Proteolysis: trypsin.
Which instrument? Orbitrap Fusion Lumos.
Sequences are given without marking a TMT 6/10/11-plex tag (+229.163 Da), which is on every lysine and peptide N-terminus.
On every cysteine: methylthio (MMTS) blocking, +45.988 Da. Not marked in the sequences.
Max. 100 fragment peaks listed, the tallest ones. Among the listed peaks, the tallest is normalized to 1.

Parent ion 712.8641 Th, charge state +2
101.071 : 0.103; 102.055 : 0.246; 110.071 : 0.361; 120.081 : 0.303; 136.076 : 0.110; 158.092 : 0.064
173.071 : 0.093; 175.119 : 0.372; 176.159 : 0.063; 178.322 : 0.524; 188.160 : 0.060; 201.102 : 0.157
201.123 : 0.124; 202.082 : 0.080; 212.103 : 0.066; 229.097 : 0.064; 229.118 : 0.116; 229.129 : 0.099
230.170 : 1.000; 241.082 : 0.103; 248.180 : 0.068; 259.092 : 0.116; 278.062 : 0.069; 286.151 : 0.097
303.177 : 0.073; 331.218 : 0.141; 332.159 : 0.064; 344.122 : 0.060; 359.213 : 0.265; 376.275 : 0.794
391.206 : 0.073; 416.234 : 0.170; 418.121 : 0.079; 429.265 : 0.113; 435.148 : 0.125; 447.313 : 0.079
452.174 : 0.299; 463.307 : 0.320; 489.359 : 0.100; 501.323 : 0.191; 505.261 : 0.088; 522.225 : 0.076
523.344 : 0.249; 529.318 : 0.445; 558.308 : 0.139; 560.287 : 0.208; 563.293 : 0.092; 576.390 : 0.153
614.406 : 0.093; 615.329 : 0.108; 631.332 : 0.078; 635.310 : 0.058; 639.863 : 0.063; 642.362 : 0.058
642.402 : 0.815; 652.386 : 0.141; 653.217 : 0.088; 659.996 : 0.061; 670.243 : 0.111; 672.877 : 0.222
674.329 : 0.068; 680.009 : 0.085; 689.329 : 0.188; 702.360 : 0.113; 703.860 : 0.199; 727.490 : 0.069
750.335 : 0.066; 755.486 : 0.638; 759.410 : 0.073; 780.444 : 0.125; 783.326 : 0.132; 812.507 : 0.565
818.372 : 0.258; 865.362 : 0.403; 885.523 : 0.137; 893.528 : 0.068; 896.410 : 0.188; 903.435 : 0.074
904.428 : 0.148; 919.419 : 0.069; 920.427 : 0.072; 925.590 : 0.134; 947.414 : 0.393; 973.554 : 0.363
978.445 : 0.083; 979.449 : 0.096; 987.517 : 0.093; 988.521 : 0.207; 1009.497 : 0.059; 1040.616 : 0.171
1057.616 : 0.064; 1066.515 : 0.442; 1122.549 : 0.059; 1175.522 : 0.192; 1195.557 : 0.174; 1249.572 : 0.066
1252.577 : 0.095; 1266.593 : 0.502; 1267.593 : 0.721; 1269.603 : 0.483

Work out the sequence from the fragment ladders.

The precursor is at m/z 712.8641, its charge is 2+, and its neutral mass is 1423.714 Da.

y ladder from the C-terminus, baseline water + proton = 19.018:
y1 175.119: +156.101 = R
y2 303.177: +128.058 = Q
y3 452.174: +148.997 = C(+45.99)
y? 670.243: +218.069 = a gap consistent with A + M(+15.99), or M + S
y? 783.326: +113.083 = L/I
y? 896.410: +113.084 = L/I
y? 1009.497: +113.087 = L/I
y? 1066.515: +57.018 = G
How far from the last y ion to MH+? 358.21 = E with the terminal +229.16

b series, reading in from the N-terminus, initial value a proton (1.007):
b1 359.213: +358.206 = E with the terminal +229.16
b2 416.234: +57.021 = G
b3 529.318: +113.084 = L/I
b4 642.402: +113.084 = L/I
b5 755.486: +113.084 = L/I
b? 973.554: +218.068 = a gap consistent with A + M(+15.99), or M + S
b? 1122.549: +148.995 = C(+45.99)
Gap from the last b ion to MH+ - H2O: 284.16 = a gap consistent with Q + R

From these steps alone: EGLLL{218.068}CQR. Read L as L or I.

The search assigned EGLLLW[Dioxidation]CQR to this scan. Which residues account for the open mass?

The gap of 218.068 is W[Dioxidation], calculated 218.069.
The whole peptide comes to 1423.715 Da, against 1423.714 measured.

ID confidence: probable, 90%
Ion assignments: 101.071 Imm-Q | 102.055 Imm-E | 158.092 y1-NH3 | 175.119 y1 | 230.170 tag ion | 286.151 y2-NH3 | 303.177 y2 | 331.218 a1 | 359.213 b1 | 416.234 b2 | 435.148 y3-NH3 | 452.174 y3 | 501.323 a3 | 529.318 b3 | 614.406 a4 | 642.402 b4 | 653.217 y4-NH3 | 670.243 y4 | 703.860 parent-H2O²⁺ | 727.490 a5 | 755.486 b5 | 783.326 y5 | 896.410 y6 | 973.554 b6 | 1009.497 y7 | 1066.515 y8 | 1122.549 b7